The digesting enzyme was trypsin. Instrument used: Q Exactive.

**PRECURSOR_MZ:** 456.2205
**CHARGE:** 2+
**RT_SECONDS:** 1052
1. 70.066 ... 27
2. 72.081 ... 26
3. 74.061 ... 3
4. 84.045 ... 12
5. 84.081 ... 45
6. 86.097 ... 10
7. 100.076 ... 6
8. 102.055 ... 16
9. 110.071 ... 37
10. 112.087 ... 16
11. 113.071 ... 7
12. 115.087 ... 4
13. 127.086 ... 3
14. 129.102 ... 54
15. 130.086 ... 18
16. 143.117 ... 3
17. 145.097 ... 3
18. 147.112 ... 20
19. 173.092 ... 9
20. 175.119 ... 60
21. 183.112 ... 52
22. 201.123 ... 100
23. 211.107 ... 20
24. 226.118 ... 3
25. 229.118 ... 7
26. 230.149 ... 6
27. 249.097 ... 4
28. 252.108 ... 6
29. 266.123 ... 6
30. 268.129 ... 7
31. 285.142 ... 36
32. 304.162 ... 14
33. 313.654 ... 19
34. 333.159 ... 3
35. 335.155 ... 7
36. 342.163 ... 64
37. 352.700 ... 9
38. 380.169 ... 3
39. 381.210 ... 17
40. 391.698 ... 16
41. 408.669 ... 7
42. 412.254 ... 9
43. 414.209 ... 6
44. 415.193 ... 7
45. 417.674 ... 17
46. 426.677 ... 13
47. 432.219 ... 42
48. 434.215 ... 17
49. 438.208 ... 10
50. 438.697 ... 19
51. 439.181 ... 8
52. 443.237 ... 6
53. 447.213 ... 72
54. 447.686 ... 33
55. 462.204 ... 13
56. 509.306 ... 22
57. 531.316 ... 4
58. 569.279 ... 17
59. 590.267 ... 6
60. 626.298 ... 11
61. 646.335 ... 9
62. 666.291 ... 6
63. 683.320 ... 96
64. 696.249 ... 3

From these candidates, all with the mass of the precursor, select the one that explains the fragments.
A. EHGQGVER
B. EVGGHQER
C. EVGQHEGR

B; EVGGHQER. Match counts for b and y ions: 3 for A, 11 for B and 7 for C.

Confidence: 99%
Ions assigned:
  72.081 imm. V
  84.045 imm. E-H2O
  102.055 a1
  110.071 imm. H
  112.087 imm. R-NH3
  175.119 y1
  201.123 a2
  211.107 b2-H2O
  229.118 b2
  252.108 int(GGH)
  266.123 int(HQ)
  268.129 b3-H2O
  285.142 y4(2+)
  304.162 y2
  313.654 y5(2+)
  333.159 y6-H2O(2+)
  342.163 y6(2+)
  380.169 int(GGHQ)
  391.698 y7(2+)
  414.209 y3-H2O
  415.193 y3-NH3
  432.219 y3
  447.213 p-H2O(2+)
  462.204 b5-H2O
  569.279 y4
  590.267 b6-H2O
  626.298 y5
  666.291 y6-NH3
  683.320 y6